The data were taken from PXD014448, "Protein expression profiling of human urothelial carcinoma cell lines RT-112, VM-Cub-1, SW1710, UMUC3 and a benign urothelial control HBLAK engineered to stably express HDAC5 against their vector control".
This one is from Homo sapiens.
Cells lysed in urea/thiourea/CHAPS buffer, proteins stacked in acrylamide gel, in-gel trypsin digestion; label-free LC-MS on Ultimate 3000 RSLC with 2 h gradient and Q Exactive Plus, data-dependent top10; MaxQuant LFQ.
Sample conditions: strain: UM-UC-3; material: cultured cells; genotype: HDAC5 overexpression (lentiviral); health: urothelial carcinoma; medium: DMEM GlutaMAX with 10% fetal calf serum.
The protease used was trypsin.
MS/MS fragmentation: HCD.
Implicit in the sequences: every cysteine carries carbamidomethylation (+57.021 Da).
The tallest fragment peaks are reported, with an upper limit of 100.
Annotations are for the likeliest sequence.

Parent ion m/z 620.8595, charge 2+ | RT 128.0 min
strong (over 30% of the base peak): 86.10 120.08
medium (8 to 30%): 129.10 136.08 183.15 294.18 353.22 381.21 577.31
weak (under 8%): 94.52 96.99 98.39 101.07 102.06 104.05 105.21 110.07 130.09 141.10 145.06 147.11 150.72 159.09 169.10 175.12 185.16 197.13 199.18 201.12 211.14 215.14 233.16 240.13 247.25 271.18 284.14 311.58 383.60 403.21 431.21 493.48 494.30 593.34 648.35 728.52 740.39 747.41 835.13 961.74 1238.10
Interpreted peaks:
m/z 147.11: y1 +K
m/z 294.18: y2 +F
m/z 577.31: y4 +PW
m/z 648.35: y5 +A
m/z 747.41: y6 +V
m/z 381.21: b4
m/z 494.30: b5 +L
m/z 129.10: y1-H2O
m/z 130.09: y1-NH3
m/z 240.13: a3
m/z 353.22: a4
m/z 141.10: internal-AP-CO
m/z 169.10: internal-AP
m/z 284.14: internal-PW
m/z 431.21: internal-PWF
m/z 86.10: immonium L/I
m/z 101.07: immonium Q
m/z 120.08: immonium F
m/z 159.09: immonium W
Peptide candidates:
- [-17.0265]-QGVLLVAPWFK	firm
Mods: cyclisation to pyroglutamate on the N-terminus
Chemical formula: C63H93N13O13
Error: +2.3 ppm
Share of listed intensity explained: 71%
Backbone bonds with an ion: 6 of 10
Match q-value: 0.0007
Protein: Solute carrier family 23 member 2 (SLC23A2, Q9UGH3)
Location: 353-363
Observed mass: 1239.704 Da
Order taken from the database: Q1-L4, P8-W9